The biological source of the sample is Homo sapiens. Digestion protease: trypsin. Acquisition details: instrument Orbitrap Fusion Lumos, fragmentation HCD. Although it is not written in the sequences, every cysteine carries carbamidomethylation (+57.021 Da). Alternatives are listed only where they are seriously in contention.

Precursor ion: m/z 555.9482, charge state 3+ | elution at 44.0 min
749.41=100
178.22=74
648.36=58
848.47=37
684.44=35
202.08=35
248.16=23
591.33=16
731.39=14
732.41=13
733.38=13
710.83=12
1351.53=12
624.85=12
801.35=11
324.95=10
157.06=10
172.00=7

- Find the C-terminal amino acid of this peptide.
  The residue is lysine (K).

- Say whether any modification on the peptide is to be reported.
  Yes. Reportable: a diglycine remnant of ubiquitin on K7.

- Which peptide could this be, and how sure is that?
  SNTDTGK[GG]VTGTLETK
Estimated confidence: near certain

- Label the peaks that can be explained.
  b_2 (202.08) | y_2 (248.16) | y_5 (591.33) | y_11++ (624.85) | y_6 (648.36) | y_7-H2O (731.39) | y_7 (749.41) | y_8 (848.47)

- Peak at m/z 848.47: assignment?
  m/z 848.47 represents y_8, namely the last 8 residues (VTGTLETK), charge 1+.

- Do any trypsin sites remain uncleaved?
  None present.